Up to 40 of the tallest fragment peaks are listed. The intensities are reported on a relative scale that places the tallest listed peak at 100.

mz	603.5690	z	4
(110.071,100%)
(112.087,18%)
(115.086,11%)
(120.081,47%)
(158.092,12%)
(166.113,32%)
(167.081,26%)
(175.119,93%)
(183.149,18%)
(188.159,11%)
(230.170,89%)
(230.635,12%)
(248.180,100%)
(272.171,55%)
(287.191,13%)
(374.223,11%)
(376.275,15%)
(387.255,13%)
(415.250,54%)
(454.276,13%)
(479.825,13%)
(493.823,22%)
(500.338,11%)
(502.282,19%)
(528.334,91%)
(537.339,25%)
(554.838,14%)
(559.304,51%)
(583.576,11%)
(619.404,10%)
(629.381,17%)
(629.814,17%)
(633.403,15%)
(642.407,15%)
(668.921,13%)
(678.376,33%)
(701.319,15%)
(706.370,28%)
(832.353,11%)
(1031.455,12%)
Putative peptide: [TMT6plex]-GQLTK[TMT6plex]S[Phospho]PLAQMEEERR
Estimated confidence: 99%
Alternatives: n/a
Calculated monoisotopic mass: 2410.2445 Da
Matched intensity: 47%
Cleavages seen: 9 of 15
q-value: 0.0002
From protein: Septin-7 (SEPTIN7, Q16181)
Organism: Homo sapiens
Neutral mass: 2410.247 Da
Order taken from the database: P7-E13
Fragment ions: 112.087: imm(R-NH3) | 158.092: y1-NH3 | 166.113: y2^2+ | 175.119: y1 | 230.170: tag ion | 230.635: y3^2+ | 287.191: b1 | 387.255: a2 | 415.250: b2 | 493.823: b5^2+ | 500.338: a3 | 528.334: b3 | 629.381: b4 | 629.814: y10^2+ | 633.403: b8-H3PO4^2+ | 668.921: b9-H3PO4^2+ | 701.319: y5-NH3 | 832.353: y6-NH3 | 1031.455: y8-NH3

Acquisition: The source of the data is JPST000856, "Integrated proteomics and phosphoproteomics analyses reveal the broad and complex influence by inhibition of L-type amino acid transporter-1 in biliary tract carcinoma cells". Taxon: Homo sapiens. The sample: strain: KKU-213; material: biliary tract cancer cells; extract: IMAC phosphopeptide enrichment. enzyme=trypsin. The mass spectrometer was Q Exactive.